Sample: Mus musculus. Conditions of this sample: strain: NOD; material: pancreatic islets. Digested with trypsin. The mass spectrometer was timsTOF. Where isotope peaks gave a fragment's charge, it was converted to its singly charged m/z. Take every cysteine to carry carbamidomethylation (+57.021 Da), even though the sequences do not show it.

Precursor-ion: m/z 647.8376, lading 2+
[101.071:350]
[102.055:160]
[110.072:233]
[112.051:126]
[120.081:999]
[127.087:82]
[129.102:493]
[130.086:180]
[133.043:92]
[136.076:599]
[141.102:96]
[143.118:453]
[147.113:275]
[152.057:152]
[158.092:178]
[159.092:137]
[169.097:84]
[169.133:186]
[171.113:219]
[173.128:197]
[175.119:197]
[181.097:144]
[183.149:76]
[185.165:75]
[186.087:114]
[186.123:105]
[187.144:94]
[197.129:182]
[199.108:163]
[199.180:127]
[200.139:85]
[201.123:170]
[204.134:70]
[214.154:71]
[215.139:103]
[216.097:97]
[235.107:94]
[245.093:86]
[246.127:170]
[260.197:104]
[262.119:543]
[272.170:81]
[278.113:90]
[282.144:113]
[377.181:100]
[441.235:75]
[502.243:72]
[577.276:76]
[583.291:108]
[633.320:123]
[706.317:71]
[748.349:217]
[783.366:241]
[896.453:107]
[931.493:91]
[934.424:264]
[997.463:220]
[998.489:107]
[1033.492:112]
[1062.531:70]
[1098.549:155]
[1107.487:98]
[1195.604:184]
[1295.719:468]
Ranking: {"VPTTLAEYCIK": 0.99}
Modified residues: only the fixed ones; Explained intensity: 27%; Cleavages seen: 7 of 10; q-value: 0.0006; Taxon: Mus musculus; Precursor neutral mass: 1293.661 Da
Assigned peaks: 147.113 y1, 260.197 y2, 583.291 y4, 783.366 y6, 896.453 y7, 1098.549 y9, 1195.604 y10, 197.129 b2, 129.102 y1-H2O, 130.086 y1-NH3, 169.133 a2, 102.055 Imm-E, 133.043 Imm-C(cam), 136.076 Imm-Y